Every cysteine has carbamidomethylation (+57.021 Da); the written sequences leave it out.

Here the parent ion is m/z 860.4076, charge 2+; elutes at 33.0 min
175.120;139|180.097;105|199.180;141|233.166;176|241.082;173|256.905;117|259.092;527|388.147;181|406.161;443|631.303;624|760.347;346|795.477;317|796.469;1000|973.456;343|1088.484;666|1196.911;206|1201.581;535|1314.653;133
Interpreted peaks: 175.120 [y1 +R], 631.303 [y5], 760.347 [y6 +E], 973.456 [y8 +NV], 1088.484 [y9 +D], 1314.653 [y11 +II], 259.092 [b2 +EE], 406.161 [b3 +F], 241.082 [b2-H2O], 388.147 [b3-H2O]
Likeliest peptide: EEFIIDNVEPETER (prob. 99%)
PTMs: none
Molecular formula: C74H114N18O29
Calculated monoisotopic mass: 1718.7999 Da
Mass error: +0.4 ppm
Matched intensity: 58%
Cleavages seen: 7 of 13
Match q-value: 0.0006
Measured neutral mass: 1718.801 Da
Order not fixed by the main ion series: N7-V8, P10-E13

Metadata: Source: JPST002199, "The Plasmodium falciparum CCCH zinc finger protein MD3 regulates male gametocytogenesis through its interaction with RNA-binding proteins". The study asks how the CCCH zinc finger protein MD3 controls male gametocyte development in Plasmodium falciparum. Proximity labelling (BioID) of MD3 in gametocytes, followed by mass spectrometry of the biotinylated proteins, was used to map its interaction network. Experimental condition: organism: Plasmodium falciparum. Proteins were proteolysed with trypsin. The peptide ions were fragmented by HCD.